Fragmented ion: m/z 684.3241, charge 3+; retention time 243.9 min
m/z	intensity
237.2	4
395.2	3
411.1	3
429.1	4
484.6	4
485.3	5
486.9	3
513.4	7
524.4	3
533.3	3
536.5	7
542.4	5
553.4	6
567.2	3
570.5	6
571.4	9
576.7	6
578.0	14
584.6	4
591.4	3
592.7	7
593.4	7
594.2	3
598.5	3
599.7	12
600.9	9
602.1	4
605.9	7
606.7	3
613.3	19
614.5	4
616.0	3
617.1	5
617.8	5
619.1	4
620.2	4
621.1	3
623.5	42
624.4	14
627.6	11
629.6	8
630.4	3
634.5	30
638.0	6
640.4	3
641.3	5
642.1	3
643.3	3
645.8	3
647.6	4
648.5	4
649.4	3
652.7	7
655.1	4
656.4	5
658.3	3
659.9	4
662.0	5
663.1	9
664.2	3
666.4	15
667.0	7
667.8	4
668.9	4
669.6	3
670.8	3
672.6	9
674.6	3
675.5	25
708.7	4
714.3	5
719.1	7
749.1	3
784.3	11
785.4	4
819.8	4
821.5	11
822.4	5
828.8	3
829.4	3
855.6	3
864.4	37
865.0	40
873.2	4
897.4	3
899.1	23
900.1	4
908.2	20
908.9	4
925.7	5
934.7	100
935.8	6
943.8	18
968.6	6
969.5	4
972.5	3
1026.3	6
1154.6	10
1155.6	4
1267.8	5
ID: [+229.1629]-YAEDIFGEIC[+57.0215]TQASAF
Conf.: highly likely
Competing matches: none close
Chemical formula: C89[13C]4H136N19[15N]O30S
Theoretical neutral mass: 2049.9556 Da
Mass error: -2.5 ppm
Intensity explained: 39%
Bonds covered: 9 of 15
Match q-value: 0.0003
Protein: Wiskott-Aldrich syndrome protein family member (Wasf2, Q5FWU0)
Residues: 46-61
Measured neutral mass: 2049.950 Da
Peptide ends: one end was not made by the enzyme
Order not shown by the fragments: Y1-E3, D4-I5, G7-E8, C10-Q12
Peak assignments: {"934.7": "b_15-18(2+)", "864.4": "b_13(2+)", "634.5": "b_9(2+)", "899.1": "b_14-18(2+)", "908.2": "b_14(2+)", "943.8": "b_15(2+)", "578.0": "b_8(2+)", "821.5": "b_5", "784.3": "y_7", "1154.6": "b_8", "593.4": "b_3", "968.6": "b_6", "822.4": "b_5 isotope", "1267.8": "b_9", "1155.6": "b_8 isotope", "785.4": "y_7 isotope", "969.5": "b_6 isotope", "237.2": "y_2", "594.2": "b_3 isotope", "395.2": "y_4", "897.4": "y_8"}

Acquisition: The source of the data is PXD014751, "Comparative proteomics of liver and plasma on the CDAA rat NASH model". The sample is from Rattus norvegicus. Conditions of this sample: strain: Han Wistar (RjHan:WI); time: 12 weeks on diet; diet: CDAA and CSAA animals mixed in one TMT plex. Digestion was done with trypsin. Measured on Orbitrap Fusion Lumos (CID). Expect fragment mass errors of up to 0.5 m/z.